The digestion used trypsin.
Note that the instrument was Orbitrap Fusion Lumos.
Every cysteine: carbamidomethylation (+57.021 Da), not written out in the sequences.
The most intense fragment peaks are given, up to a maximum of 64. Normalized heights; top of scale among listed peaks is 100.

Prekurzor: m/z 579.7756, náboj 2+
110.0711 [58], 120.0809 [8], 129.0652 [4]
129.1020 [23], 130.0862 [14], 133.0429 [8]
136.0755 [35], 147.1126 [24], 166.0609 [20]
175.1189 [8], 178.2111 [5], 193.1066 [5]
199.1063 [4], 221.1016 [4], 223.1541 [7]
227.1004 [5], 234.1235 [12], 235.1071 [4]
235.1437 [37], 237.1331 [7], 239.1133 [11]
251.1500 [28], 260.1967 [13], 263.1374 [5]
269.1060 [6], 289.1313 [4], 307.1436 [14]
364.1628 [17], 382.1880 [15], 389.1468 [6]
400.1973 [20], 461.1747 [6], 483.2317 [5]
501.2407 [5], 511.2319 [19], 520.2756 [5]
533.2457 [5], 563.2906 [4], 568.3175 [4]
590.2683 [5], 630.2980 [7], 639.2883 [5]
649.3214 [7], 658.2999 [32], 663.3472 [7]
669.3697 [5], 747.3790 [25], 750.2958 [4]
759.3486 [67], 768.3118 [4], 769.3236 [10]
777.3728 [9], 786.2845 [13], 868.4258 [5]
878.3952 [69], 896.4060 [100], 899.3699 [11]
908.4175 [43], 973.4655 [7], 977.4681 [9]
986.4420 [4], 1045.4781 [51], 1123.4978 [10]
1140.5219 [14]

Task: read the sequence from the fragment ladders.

Neutral precursor mass: 1157.537 Da, from m/z 579.7756 at charge 2+.

y ions: C-terminus first, starting mass water plus a proton (19.018):
y1 147.1126: +128.0948 = K
y2 307.1436: +160.0310 = C(+57.02)
y3 364.1628: +57.0192 = G
y4 511.2319: +147.0691 = F
y5 658.2999: +147.0680 = F
y6 759.3486: +101.0487 = T
y7 896.4060: +137.0574 = H
Taking the last y ion from MH+ leaves 262.14 = a gap that could be V + Y

b series | from N-terminus | start H+ (1.007):
b2 263.1374: +262.1301 = a gap that could be V + Y
b3 400.1973: +137.0599 = H
b4 501.2407: +101.0434 = T

So far the sequence reads {262.1301}HTFFGCK, with masses in place of the unread parts.

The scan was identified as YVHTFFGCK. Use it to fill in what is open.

Gap 262.1301 -> YV (262.132)
Its calculated mass is 1157.533 Da, and the precursor gives 1157.537.

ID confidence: 99%
Ions assigned: 896.4060: y7, 878.3952: y7-H2O, 759.3486: y6, 110.0711: H immonium, 235.1437: a2, 136.0755: Y immonium, 658.2999: y5, 147.1126: y1, 129.1020: y1-H2O, 400.1973: b3, 511.2319: y4, 364.1628: y3, 382.1880: b3-H2O, 307.1436: y2, 130.0862: y1-NH3, 239.1133: int HT, 777.3728: b6-H2O, 977.4681: y8-H2O, 133.0429: C(cam) immonium, 120.0809: F immonium, 630.2980: b5-H2O, 237.1331: int VH, 501.2407: b4, 533.2457: int HTFF, 483.2317: b4-H2O, 263.1374: b2, 221.1016: int HT-H2O, 289.1313: y2-H2O
Likely also present: IHMQEMELK [z=2] - 251.1500: b2, 260.1967: y2, 520.2756: y4, 639.2883: b5, 649.3214: y5, 899.3699: b7, 908.4175: y7, 1045.4781: y8